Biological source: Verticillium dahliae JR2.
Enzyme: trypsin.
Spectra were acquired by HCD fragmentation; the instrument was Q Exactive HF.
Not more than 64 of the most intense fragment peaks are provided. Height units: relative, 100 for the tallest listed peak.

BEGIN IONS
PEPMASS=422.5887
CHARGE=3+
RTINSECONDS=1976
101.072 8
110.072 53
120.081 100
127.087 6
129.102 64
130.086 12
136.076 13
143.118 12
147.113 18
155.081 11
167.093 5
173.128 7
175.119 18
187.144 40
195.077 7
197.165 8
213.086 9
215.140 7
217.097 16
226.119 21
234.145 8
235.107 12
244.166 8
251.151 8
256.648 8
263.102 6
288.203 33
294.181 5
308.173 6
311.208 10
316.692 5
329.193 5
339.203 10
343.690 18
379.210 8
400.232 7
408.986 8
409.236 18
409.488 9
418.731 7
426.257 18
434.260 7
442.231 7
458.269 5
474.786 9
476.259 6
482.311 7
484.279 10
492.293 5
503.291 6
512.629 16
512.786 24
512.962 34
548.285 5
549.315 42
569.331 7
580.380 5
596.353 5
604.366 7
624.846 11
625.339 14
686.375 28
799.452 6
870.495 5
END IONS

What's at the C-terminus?
R (arginine).

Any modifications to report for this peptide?
Nope.

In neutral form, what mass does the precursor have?
A neutral mass of 1264.744 Da follows from (m/z − 1.00728) × 3.

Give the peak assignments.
{"110.072": "H immonium", "120.081": "F immonium", "175.119": "y1", "226.119": "internal-GPA", "308.173": "internal-LHG", "339.203": "internal-IGPA", "343.690": "y6 2+", "379.210": "y3", "400.232": "y7 2+", "476.259": "internal-PALHG", "484.279": "y9 2+", "492.293": "y4", "512.786": "y10 2+", "549.315": "y5", "569.331": "y11 2+", "580.380": "b6", "686.375": "y6", "799.452": "y7", "870.495": "y8"}

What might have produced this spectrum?
KIGPALHGLFGR
Match confidence: high, 99%

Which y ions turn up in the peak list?
y1, y3, y4, y5, y6, y7, y8, y9, y10 and y11.